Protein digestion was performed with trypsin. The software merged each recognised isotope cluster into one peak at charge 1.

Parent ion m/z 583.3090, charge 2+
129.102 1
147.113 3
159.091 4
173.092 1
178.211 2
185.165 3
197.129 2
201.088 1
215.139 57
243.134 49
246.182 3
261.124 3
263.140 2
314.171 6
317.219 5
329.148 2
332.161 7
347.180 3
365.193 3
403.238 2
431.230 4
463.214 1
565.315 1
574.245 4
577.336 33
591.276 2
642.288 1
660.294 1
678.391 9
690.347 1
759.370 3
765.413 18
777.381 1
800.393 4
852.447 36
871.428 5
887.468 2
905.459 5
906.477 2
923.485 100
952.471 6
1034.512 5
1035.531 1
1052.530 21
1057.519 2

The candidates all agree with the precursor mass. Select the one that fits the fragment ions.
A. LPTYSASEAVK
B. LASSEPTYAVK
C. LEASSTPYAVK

Option C, LEASSTPYAVK. Matched b and y ion counts: 4 for A, 5 for B and 10 for C.

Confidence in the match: 99%
Matched peaks: y1 = 147.113 | y2 = 246.182 | y3 = 317.219 | y5 = 577.336 | y7 = 765.413 | y8 = 852.447 | y9 = 923.485 | y10 = 1052.530 | b2 = 243.134 | b3 = 314.171 | y1-H2O = 129.102 | y10-H2O = 1034.512 | a2 = 215.139 | int(EA-CO) = 173.092 | int(EA) = 201.088 | int(PY) = 261.124 | int(PYA) = 332.161 | int(PYAV) = 431.230